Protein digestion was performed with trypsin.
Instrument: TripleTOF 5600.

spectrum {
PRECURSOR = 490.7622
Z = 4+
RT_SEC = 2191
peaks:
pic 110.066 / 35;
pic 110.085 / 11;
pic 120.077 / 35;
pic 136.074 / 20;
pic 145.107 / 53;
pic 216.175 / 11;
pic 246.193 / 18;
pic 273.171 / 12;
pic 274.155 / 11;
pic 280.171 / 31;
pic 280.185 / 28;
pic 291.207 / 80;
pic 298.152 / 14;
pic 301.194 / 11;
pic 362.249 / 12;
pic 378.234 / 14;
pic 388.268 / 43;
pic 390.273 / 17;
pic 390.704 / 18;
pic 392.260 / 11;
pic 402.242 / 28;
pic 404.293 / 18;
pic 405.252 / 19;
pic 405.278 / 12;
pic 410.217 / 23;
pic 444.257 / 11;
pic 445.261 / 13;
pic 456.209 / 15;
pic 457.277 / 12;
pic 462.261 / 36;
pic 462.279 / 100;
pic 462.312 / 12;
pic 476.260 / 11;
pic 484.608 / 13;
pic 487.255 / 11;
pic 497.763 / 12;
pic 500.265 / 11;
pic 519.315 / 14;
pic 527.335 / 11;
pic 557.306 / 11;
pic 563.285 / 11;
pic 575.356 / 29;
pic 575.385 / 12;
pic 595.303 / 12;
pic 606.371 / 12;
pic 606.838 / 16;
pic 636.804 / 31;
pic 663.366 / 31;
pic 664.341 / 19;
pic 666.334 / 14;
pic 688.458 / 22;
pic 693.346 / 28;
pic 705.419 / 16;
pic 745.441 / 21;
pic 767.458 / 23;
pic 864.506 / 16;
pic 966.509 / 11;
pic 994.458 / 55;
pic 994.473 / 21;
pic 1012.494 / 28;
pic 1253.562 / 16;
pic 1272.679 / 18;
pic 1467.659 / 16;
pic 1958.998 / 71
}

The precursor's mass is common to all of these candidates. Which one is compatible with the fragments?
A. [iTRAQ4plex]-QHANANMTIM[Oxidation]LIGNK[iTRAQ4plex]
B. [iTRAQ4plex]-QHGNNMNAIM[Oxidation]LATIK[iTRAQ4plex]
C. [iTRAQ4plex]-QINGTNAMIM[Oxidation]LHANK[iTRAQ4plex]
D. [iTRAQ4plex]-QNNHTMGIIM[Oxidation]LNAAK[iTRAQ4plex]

Answer: A

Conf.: secure
Fragment matches: 273.17 -> b1 | 298.15 -> b4++ | 390.70 -> b6++ | 405.25 -> y2 | 445.26 -> y3-NH3 | 456.21 -> b7++ | 462.28 -> y3 | 563.29 -> b9++ | 575.36 -> y4 | 595.30 -> b4 | 636.80 -> b10++ | 666.33 -> b5 | 688.46 -> y5 | 693.35 -> b11++ | 994.46 -> b8-H2O | 1012.49 -> b8